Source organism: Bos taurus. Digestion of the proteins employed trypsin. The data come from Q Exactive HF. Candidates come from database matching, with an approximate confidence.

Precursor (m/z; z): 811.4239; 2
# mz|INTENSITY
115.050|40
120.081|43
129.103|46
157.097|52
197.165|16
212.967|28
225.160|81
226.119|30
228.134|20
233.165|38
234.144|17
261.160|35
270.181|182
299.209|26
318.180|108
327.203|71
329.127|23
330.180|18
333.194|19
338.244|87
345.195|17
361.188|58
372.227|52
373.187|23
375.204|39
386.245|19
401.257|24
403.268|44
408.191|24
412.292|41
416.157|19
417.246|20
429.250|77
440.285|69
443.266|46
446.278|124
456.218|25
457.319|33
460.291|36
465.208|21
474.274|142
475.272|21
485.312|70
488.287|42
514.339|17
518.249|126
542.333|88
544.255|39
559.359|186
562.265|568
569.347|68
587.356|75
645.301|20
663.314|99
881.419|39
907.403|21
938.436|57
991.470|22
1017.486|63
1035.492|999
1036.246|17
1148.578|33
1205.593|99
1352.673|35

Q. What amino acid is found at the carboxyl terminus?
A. Lysine (K).

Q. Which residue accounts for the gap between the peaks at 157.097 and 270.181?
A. Here the gap is 113.084, a match for leucine or isoleucine (L/I) with its residue mass of 113.084.

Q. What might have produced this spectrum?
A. GVLFGLPGAFTPGC[+71.0371]SK (confidence 99%)

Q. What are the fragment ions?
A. immonium F = 120.081 | a2 = 129.103 | b2 = 157.097 | int(PGA) = 226.119 | int(LF-CO) = 233.165 | y2 = 234.144 | int(LF) = 261.160 | b3 = 270.181 | int(LFG) = 318.180 | int(PGC[+71.0371]) = 329.127 | int(PGAF) = 373.187 | y3 = 408.191 | int(PGC[+71.0371]S) = 416.157 | b4 = 417.246 | a5 = 446.278 | y4 = 465.208 | b5 = 474.274 | y10²⁺ = 518.249 | y5-H2O = 544.255 | a6 = 559.359 | y5 = 562.265 | b6-H2O = 569.347 | b6 = 587.356 | y6-H2O = 645.301 | y6 = 663.314 | y8 = 881.419 | y9 = 938.436 | y10-H2O = 1017.486 | y10 = 1035.492 | y11 = 1148.578 | y12 = 1205.593 | y13 = 1352.673

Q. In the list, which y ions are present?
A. y2, y3, y4, y5, y6, y8, y9, y10, y11, y12 and y13.

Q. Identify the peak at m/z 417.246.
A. The peak at m/z 417.246 belongs to b4, i.e. the first 4 residues (GVLF), charge 1+.

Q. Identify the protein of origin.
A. Peroxiredoxin-5, mitochondrial (PRDX5, Q9BGI1), residues 92 to 107.